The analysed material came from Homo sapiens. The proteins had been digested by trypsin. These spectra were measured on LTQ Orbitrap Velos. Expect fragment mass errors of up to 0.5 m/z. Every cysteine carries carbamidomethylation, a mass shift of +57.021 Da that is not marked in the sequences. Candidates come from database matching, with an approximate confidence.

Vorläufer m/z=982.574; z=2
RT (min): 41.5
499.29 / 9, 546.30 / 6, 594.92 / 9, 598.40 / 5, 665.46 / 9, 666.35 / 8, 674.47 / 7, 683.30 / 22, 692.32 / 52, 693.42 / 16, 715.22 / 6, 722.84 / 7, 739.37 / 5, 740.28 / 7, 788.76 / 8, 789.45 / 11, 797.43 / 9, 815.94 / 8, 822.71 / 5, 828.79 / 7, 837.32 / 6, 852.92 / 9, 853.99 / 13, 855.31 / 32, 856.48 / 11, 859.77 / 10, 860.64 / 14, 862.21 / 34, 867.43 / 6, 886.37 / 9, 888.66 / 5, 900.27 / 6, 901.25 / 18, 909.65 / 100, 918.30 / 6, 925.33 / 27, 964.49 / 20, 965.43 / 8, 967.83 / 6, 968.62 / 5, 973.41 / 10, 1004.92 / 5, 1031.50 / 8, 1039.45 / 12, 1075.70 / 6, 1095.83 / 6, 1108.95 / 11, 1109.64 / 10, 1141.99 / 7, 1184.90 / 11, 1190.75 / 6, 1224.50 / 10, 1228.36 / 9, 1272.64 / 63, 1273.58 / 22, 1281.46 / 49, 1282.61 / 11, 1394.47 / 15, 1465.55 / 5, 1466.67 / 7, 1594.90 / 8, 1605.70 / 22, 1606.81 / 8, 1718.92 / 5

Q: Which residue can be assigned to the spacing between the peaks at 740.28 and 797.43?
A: Observed difference: 57.15. Matching residue: glycine (G). Residue mass: 57.02.

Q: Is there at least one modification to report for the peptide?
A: No, none.

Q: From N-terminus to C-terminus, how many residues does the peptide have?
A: Peptide length = 18 residues.

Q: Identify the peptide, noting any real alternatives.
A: IQKEALGGQALYPHVLVK (very strong, 99%)

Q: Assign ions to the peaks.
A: {"b6": 683.30, "y6": 692.32, "y6 M+1": 693.42, "b7": 740.28, "y15-H2O^2": 788.76, "b8": 797.43, "y7-H2O": 837.32, "y16-H2O^2": 852.92, "y7": 855.31, "y7 M+1": 856.48, "y16^2": 862.21, "b17^2": 909.65, "b9": 925.33, "precursor-H2O^2": 973.41, "y9": 1039.45, "y11": 1224.50, "b12": 1272.64, "b12 M+1": 1273.58, "y12": 1281.46, "y12 M+1": 1282.61, "y14": 1465.55, "b15": 1605.70, "b15 M+1": 1606.81, "b16": 1718.92}

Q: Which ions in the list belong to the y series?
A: y6, y7, y9, y11, y12, y14 and y16.

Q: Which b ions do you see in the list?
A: b6, b7, b8, b9, b12, b15, b16 and b17.